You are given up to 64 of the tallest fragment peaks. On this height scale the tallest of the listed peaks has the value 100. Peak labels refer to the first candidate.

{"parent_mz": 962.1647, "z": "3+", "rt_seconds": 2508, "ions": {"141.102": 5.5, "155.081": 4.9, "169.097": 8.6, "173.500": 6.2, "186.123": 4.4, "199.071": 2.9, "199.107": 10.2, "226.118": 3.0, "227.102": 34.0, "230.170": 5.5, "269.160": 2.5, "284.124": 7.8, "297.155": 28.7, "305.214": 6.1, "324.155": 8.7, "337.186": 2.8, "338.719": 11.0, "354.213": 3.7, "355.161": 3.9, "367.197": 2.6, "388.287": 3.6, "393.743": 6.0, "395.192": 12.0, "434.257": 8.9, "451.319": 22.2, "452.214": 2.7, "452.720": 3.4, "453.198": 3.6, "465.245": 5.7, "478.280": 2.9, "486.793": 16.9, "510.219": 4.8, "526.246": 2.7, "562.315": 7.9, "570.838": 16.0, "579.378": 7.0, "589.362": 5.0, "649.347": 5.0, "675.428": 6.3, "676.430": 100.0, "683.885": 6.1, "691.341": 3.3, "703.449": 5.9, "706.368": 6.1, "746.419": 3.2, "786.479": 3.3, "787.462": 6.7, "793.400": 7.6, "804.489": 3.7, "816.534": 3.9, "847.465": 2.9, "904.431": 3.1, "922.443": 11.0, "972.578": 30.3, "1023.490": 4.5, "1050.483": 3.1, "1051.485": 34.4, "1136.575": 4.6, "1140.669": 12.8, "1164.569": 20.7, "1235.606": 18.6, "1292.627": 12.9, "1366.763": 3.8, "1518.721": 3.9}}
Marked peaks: y1 +K(+304.21) (451.319), y2 +Q (579.378), y3 +P (676.430), y3++ (338.719), y4 +Q (804.489), y6 +PA (972.578), y6++ (486.793), y8 +PA (1140.669), y8++ (570.838), y10 +PE (1366.763), y10++ (683.885), b1 +(+304.21)-E (434.257), b2 +Q (562.315), b3 +S (649.347), b4 +G (706.368), b5 +S (793.400), b6 +E (922.443), b7 +E (1051.485), b8 +L (1164.569), b9 +A (1235.606), b10 +G (1292.627), b12 +PE (1518.721), y4-H2O (786.479), y4-NH3 (787.462), y6-NH3++ (478.280), b6-H2O (904.431), a7 (1023.490), a8 (1136.575), int(PA-CO) (141.102), int(GP) (155.081), int(PA) (169.097), int(PE-CO) (199.107), int(QP) (226.118), int(PE) (227.102), int(GPE) (284.124), int(PAQ) (297.155), int(PEP) (324.155), int(PAPA) (337.186), int(AGPE) (355.161), int(PEPA) (395.192), int(PEPE) (453.198), int(PAPAQ) (465.245), intact tag (305.214)
Candidates: {"(+304.21)-EQSGSEELAGPEPEPAPAQPQK(+304.21)": "99%"}
Neutral mass: 2883.472 Da

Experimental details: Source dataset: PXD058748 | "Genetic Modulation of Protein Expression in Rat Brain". The sample was taken from Rattus norvegicus. Sample conditions: material: whole brain. The proteins were cleaved with trypsin. Run on Orbitrap Fusion, fragmented with HCD.